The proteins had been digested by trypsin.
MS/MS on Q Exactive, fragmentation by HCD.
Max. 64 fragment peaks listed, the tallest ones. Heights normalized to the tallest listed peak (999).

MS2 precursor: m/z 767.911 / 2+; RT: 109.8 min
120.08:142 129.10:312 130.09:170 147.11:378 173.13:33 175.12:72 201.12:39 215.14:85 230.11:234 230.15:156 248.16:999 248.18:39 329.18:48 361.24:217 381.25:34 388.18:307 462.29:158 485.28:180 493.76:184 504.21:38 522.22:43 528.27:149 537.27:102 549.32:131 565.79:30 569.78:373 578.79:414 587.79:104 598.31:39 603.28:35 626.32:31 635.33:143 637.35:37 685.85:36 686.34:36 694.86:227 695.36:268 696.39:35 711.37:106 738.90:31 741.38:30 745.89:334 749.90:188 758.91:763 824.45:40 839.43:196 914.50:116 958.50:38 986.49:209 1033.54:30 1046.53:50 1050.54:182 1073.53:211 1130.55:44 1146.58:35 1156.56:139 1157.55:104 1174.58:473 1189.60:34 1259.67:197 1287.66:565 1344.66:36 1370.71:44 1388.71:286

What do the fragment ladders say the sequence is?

With m/z 767.911 and charge 2+, the precursor has a neutral mass of 1533.807 Da.

We read the y series from the C-terminus, starting from water plus a proton (19.018):
y1 147.11: +128.09 = K
y2 248.16: +101.05 = T
y3 361.24: +113.08 = L/I
y4 462.29: +101.05 = T
y5 549.32: +87.03 = S
y6 696.39: +147.07 = F
y7 824.45: +128.06 = Q
y9 1050.54: +226.09 = a gap that could be E + P
Delta mass, final y ion to intact peptide (MH+): 484.27 = residues left unassigned

b ladder from the N-terminus, baseline proton = 1.007:
b2 230.11: +229.10 = a gap that could be Q + T
b3 329.18: +99.07 = V
b4 485.28: +156.10 = R
b6 711.37: +226.09 = a gap that could be E + P
b7 839.43: +128.06 = Q
b8 986.49: +147.06 = F
b9 1073.53: +87.04 = S
b10 1174.58: +101.05 = T
b11 1287.66: +113.08 = L/I
b12 1388.71: +101.05 = T
From the last b ion up to MH+ less water: 128.09 = K

From these steps alone: [229.10]VR[226.09]QFSTLTK. I and L are not distinguished.

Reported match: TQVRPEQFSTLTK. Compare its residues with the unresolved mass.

- TQ: calculated 229.106, observed 229.10
- PE: calculated 226.095, observed 226.09
Peptide mass: 1533.815 Da (calculated).

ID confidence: confident, 99%
Peaks accounted for:
- Imm-F, 120.08
- y1-H2O+, 129.10
- y1-NH3+, 130.09
- y1+, 147.11
- int. TL, 215.14
- b2+, 230.11
- y2-H2O+, 230.15
- y2+, 248.16
- b3+, 329.18
- y3+, 361.24
- y4+, 462.29
- b4+, 485.28
- b8++, 493.76
- b9-H2O++, 528.27
- b9++, 537.27
- y5+, 549.32
- b10-H2O++, 578.79
- b10++, 587.79
- b11-H2O++, 635.33
- b12-H2O++, 685.85
- b12-NH3++, 686.34
- b12++, 694.86
- b12++ M+1, 695.36
- y6+, 696.39
- b6+, 711.37
- precursor-H2O++, 758.91
- y7+, 824.45
- b7+, 839.43
- b8+, 986.49
- y9+, 1050.54
- b9+, 1073.53
- a10+, 1146.58
- b10-H2O+, 1156.56
- b10-NH3+, 1157.55
- b10+, 1174.58
- a11+, 1259.67
- b11+, 1287.66
- b12-H2O+, 1370.71
- b12+, 1388.71